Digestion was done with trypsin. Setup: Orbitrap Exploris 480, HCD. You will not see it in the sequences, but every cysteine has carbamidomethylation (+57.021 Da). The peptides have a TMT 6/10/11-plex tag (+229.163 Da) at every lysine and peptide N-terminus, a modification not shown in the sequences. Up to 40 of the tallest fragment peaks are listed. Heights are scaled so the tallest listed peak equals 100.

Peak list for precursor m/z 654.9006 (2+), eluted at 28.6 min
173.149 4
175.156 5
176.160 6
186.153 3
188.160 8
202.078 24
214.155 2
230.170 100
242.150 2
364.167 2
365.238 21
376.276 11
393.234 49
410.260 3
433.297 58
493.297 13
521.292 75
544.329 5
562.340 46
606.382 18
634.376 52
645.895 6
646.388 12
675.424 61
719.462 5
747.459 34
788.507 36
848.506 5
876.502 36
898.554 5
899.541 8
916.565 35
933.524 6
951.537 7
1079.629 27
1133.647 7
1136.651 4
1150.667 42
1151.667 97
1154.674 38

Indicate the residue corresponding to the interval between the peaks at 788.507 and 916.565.
Gap: 128.058 | Match: glutamine (Q) | Residue mass: 128.059

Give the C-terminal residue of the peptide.
Lysine (K).

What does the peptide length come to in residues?
7 amino acid residues.

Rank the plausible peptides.
YQIIEGK
Confidence: 99%
Runners-up: none close

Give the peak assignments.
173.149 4 ?
175.156 5 ?
176.160 6 ?
186.153 3 ?
188.160 8 ?
202.078 24 ?
214.155 2 int QI-CO
230.170 100 intact tag
242.150 2 int QI
364.167 2 ?
365.238 21 a1
376.276 11 y1
393.234 49 b1
410.260 3 ?
433.297 58 y2
493.297 13 a2
521.292 75 b2
544.329 5 y3-H2O
562.340 46 y3
606.382 18 a3
634.376 52 b3
645.895 6 prec-H2O(2+)
646.388 12 prec-NH3(2+)
675.424 61 y4
719.462 5 a4
747.459 34 b4
788.507 36 y5
848.506 5 a5
876.502 36 b5
898.554 5 y6-H2O
899.541 8 y6-NH3
916.565 35 y6
933.524 6 b6
951.537 7 ?
1079.629 27 ?
1133.647 7 ?
1136.651 4 ?
1150.667 42 ?
1151.667 97 ?
1154.674 38 ?

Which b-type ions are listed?
b1, b2, b3, b4, b5 and b6.

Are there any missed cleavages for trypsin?
There are none.

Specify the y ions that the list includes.
y1, y2, y3, y4, y5 and y6.

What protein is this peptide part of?
Trigger factor (EG352_10870, A0AAD0YSS9, Chryseobacterium indologenes), residues 347 to 353; the same sequence is also encoded elsewhere (other genes: 5).